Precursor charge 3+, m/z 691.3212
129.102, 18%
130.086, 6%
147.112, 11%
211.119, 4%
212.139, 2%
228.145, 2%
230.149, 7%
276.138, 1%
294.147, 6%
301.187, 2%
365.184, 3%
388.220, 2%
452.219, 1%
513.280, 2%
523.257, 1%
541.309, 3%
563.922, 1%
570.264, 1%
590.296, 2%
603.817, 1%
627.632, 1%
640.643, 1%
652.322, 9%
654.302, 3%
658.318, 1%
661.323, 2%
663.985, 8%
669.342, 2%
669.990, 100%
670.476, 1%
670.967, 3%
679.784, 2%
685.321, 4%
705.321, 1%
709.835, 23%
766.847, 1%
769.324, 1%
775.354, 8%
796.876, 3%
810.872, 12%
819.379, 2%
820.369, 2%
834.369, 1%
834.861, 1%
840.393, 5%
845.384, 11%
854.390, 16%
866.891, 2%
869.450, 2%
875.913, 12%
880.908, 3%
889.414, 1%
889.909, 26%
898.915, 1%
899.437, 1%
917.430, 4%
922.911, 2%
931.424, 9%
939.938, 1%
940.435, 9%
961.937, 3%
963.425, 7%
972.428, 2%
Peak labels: y(1) 147.11 | y(2) 294.15 | y(3) 365.18 | y(4) 452.22 | y(5) 523.26 | y(6) 654.30 | y(7) 769.32 | y(16)^2 922.91 | b(2) 228.15 | b(5) 541.31 | b(8) 869.45 | b(9)^2 513.28 | b(11)^2 652.32 | b(12)^2 709.84 | b(13)^2 775.35 | b(14)^2 810.87 | b(15)^2 854.39 | b(16)^2 889.91 | b(17)^2 963.43 | y(1)-18 129.10 | y(1)-17 130.09 | y(2)-64 230.15 | y(2)-18 276.14 | y(3)-64 301.19 | y(4)-64 388.22 | y(6)-64 590.30 | y(7)-64 705.32 | b(2)-17 211.12 | b(13)-17^2 766.85 | b(15)-18^2 845.38 | b(16)-18^2 880.91 | precursor-64^3 669.99 | precursor-18^3 685.32
Ranking:
- ARLAEQAERYDDMASAM(ox)K: 99%
PTMs: oxidation on M17 | Formula: C84H138N26O31S2 | Calculated monoisotopic mass: 2070.9463 Da | Matched intensity: 78% | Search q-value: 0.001

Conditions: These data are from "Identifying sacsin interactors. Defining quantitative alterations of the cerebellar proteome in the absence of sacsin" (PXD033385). The study covers Homo sapiens and Mus musculus. Recorded for this sample: strain: C57BL/6; material: cerebellum; genotype: Sacs knockout; extract: whole tissue lysate (8 M urea); method: Orbitrap Exploris 480. Digestion protease: trypsin. The technique used to fragment the peptides was HCD.